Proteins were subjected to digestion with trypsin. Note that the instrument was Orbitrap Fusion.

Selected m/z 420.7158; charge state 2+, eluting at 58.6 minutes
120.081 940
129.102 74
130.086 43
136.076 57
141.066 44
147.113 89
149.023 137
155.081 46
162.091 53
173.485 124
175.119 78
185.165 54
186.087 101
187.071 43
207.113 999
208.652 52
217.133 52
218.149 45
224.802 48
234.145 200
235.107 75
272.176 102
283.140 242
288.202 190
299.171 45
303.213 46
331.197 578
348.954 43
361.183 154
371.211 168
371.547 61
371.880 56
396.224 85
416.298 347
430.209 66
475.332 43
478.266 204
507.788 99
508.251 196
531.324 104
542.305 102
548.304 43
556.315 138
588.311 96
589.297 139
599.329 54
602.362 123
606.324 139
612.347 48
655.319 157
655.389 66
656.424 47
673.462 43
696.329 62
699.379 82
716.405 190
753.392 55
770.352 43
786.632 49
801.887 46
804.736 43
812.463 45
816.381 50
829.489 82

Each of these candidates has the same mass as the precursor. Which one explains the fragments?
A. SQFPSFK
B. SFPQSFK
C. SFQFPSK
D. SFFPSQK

Option C.

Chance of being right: 99%
Labelled peaks: 120.08 -> immonium F; 129.10 -> y1-H2O; 130.09 -> y1-NH3; 147.11 -> y1; 207.11 -> a2; 234.15 -> y2; 235.11 -> b2; 331.20 -> y3; 478.27 -> y4; 588.31 -> y5-H2O; 589.30 -> y5-NH3; 606.32 -> y5; 753.39 -> y6